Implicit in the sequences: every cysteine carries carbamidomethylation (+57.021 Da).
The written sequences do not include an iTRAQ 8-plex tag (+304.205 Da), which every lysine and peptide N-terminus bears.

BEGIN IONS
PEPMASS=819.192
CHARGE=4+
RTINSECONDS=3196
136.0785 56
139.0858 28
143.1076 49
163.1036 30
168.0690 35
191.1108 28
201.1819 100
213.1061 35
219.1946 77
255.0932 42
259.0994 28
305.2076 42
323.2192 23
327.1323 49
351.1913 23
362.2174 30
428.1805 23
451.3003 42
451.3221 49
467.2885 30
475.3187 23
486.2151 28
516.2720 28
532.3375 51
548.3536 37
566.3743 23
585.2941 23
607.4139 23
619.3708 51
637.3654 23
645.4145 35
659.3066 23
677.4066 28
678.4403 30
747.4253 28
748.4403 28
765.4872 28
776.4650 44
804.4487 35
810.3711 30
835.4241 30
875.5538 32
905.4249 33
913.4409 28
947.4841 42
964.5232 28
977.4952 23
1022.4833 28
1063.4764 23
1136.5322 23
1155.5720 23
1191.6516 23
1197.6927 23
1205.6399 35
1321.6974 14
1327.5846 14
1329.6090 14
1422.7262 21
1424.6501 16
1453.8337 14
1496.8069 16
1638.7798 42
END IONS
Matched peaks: [(451.32, "y1"), (607.41, "y3"), (678.44, "y4"), (1197.69, "y8"), (1496.81, "y11"), (532.34, "b2"), (645.41, "b3"), (776.47, "b4"), (1205.64, "b9"), (136.08, "immonium Y")]
Top hit: NIIMVGESGLFTPNDIAYVQEAGVK (strong, 90%)
Modifications: only the fixed ones; Elemental formula: C133[13C]14H237N35[15N]2O44S; Theoretical neutral mass: 3272.7576 Da; Share of listed intensity explained: 18%; Bonds covered: 9 of 24; Order not fixed by the main ion series: N1-I2, V5-G9, L10-N14, D15-A17, Y18-E21, G23-V24

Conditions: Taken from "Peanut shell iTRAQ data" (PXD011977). The sample analysed here came from Arachis hypogaea. The protease here was trypsin. These spectra were measured on TripleTOF 5600.